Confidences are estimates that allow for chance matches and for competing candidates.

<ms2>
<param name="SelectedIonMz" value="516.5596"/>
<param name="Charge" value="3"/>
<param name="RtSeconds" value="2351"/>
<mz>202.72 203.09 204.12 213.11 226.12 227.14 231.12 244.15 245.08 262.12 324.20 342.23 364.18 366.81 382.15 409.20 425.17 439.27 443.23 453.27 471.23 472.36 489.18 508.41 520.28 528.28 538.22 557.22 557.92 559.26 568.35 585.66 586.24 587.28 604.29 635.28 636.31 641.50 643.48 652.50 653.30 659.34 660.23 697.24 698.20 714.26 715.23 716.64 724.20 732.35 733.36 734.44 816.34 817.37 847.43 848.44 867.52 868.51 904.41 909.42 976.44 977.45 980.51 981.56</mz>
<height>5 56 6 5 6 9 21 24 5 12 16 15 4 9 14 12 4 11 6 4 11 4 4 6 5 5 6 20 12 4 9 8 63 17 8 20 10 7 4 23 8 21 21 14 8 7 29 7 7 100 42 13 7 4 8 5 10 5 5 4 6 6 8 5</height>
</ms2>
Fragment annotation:
m/z 203.09: a2
m/z 213.11: b2-H2O
m/z 231.12: b2
m/z 244.15: y2-H2O
m/z 262.12: y2
m/z 342.23: b6-H2O 2+
m/z 366.81: y6 2+
m/z 409.20: y3
m/z 520.28: y4-H2O
m/z 538.22: y4
m/z 557.22: y9 2+
m/z 586.24: y10 2+
m/z 635.28: y5
m/z 636.31: y5 M+1
m/z 659.34: y11 2+
m/z 732.35: y6
m/z 733.36: y6 M+1
m/z 816.34: b7
m/z 817.37: b7 M+1
m/z 847.43: y7
m/z 848.44: y7 M+1
m/z 976.44: y8
Likeliest peptide: TEFGHEDPPEFDK [99%]
Modifications: none; Chemical formula: C69H94N16O25; Precursor error: -0.4 ppm; Intensity explained: 56%; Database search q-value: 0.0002; Measured neutral mass: 1546.657 Da

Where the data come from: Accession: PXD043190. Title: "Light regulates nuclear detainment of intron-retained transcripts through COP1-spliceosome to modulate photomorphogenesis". The sample was prepared from Arabidopsis thaliana. Sample details: genotype: DCS6 overexpression (YFP tag); treatment: immunoprecipitation bait DCS6 (YFP tag). The proteins underwent trypsin digestion. Which instrument and fragmentation? Orbitrap Fusion and HCD. Fragment tolerance: 0.5 m/z.